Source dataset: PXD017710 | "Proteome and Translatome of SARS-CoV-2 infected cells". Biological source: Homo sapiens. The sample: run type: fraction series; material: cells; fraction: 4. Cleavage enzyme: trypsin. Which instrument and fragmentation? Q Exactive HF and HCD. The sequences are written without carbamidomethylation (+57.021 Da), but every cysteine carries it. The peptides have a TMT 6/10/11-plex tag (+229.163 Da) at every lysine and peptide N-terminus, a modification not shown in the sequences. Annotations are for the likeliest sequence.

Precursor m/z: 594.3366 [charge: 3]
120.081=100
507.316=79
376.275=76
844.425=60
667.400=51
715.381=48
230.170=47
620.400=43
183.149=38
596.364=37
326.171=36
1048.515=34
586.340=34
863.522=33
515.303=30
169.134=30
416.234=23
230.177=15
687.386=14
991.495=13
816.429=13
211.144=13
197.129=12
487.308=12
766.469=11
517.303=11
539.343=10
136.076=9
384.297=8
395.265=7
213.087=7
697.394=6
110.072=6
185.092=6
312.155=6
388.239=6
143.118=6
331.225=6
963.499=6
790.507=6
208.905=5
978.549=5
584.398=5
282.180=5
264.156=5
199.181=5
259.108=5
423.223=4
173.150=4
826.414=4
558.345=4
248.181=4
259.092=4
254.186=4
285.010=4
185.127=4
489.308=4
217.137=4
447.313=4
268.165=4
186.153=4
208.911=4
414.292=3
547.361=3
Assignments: y1 +K 376.275 | y2 +M 507.316 | y3 +I 620.400 | y5 +GI 790.507 | b2 +GE 416.234 | b3 +V 515.303 | b4 +A 586.340 | b5 +E 715.381 | b6 +E 844.425 | b7 +F 991.495 | b8 +G 1048.515 | y2-H2O 489.308 | b6-H2O 826.414 | a2 388.239 | a3 487.308 | a4 558.345 | a5 687.386 | a6 816.429 | a7 963.499 | int EE 259.092 | Imm-F 120.081 | cleaved tag 230.170
Assignment: GEVAEEFGIIMK
Confidence: firm, 99%
Mods: only the fixed ones | Mass error: +1.9 ppm | Intensity explained: 60% | Bond coverage: 10 of 11 | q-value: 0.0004 | Protein: Ubiquitin carboxyl-terminal hydrolase 8 (USP8, P40818) | Stretches of unproven order: G1-E2